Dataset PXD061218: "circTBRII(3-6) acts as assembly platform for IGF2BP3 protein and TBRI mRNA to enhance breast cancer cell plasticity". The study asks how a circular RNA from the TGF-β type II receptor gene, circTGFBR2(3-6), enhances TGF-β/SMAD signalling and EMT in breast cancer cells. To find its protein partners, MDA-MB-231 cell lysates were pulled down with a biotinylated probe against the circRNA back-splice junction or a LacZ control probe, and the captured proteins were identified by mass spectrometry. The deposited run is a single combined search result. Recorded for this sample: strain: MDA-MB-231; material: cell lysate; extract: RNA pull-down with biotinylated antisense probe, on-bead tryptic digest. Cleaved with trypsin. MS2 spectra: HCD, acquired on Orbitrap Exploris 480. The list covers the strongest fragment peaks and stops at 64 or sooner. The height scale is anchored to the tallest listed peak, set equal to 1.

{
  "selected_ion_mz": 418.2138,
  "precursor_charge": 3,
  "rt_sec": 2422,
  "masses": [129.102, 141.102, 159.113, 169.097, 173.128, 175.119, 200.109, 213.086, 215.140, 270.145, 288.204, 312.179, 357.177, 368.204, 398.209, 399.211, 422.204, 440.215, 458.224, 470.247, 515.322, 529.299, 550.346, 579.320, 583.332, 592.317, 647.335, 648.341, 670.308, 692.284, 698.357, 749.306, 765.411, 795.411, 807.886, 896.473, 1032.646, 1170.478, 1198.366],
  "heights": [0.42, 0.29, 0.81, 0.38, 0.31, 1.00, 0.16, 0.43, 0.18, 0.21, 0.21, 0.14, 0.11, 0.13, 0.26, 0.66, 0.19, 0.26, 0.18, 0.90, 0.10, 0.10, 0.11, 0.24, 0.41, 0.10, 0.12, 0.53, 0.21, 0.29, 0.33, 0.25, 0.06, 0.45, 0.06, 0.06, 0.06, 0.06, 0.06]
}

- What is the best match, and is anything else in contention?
  PATSTPDLASHR 0.99

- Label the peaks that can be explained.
  y1 (175.119); y4 (470.247); y3 (399.211); y7 (795.411); internal-PD (213.086); y5 (583.332); b2 (169.097); y6 (698.357); a2 (141.102); y7(2+) (398.209); b5-18 (440.215); b3 (270.145); b7 (670.308); b5 (458.224); y3(2+) (200.109); y2 (312.179); b4 (357.177)

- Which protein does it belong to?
  Tyrosine-protein phosphatase non-receptor type 14 (PTPN14, Q15678), residues 575 to 586.

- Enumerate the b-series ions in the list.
  b2, b3, b4, b5 and b7.